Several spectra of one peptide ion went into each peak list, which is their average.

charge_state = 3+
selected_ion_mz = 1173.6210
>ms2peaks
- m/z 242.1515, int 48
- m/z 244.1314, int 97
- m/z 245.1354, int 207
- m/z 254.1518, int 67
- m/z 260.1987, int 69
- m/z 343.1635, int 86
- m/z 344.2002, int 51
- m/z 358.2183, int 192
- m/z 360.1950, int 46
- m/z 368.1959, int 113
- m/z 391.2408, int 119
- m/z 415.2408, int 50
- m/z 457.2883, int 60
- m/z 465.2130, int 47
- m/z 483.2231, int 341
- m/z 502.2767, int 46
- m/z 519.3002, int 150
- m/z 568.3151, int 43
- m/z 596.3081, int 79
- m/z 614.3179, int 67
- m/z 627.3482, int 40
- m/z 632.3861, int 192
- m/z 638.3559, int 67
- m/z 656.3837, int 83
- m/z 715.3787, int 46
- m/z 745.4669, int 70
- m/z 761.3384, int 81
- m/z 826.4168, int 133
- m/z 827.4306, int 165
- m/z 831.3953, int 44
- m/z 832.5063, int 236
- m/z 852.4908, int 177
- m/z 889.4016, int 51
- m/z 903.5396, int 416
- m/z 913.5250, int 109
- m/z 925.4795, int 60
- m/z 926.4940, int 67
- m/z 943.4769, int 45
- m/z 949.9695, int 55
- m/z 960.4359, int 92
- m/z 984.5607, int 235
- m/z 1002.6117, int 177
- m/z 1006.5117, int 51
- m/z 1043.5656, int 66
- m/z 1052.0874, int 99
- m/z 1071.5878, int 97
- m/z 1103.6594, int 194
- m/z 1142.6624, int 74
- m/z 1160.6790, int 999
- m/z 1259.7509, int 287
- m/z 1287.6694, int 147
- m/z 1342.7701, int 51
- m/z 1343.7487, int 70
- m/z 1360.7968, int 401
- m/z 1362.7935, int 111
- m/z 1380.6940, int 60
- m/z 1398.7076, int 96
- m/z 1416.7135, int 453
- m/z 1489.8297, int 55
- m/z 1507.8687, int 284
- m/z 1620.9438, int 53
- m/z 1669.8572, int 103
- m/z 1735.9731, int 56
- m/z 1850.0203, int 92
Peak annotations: 260.1987 is y2 +LK; 391.2408 is y3 +M; 519.3002 is y4 +Q; 632.3861 is y5 +L; 745.4669 is y6 +I; 832.5063 is y7 +S; 903.5396 is y8 +A; 1002.6117 is y9 +V; 1103.6594 is y10 +T; 1160.6790 is y11 +G; 1259.7509 is y12 +V; 1360.7968 is y13 +T; 1507.8687 is y14 +F; 1620.9438 is y15 +L; 1735.9731 is y16 +D; 1850.0203 is y17 +N; 1052.0874 is y20++ +PGV; 245.1354 is b2 +IM; 358.2183 is b3 +L; 457.2883 is b4 +V; 656.3837 is b6 +AQ; 913.5250 is b8 +KE; 984.5607 is b9 +A; 1071.5878 is b10 +S; 1287.6694 is b12 +TD; 1416.7135 is b13 +E; 1669.8572 is b16 +PGV; 949.9695 is b18++ +ND; 1006.5117 is b19++ +L; 502.2767 is y4-NH3; 1142.6624 is y11-H2O; 1043.5656 is y20-NH3++; 1398.7076 is b13-H2O; 242.1515 is internal LQ; 254.1518 is internal PGV; 343.1635 is internal NDL; 344.2002 is internal MLV; 368.1959 is internal PGVN; 415.2408 is internal MLVA; 483.2231 is internal PGVND; 596.3081 is internal PGVNDL
ID: IMLVAQKEASTDEPGVNDLFTVGTVASILQMLK
Match probability: 0.99
Also possible: none in contention
Mods: none | Formula: C155H260N38O50S2 | Share of listed intensity explained: 80% | From protein: Lon protease (lon, P0A9M0) | Location: 50-82 | Order taken from the database: I1-M2, A5-Q6, K7-E8, T11-D12, P14-V16, L32-K33

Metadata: Organism of origin: Escherichia coli. Fragmentation technique: HCD.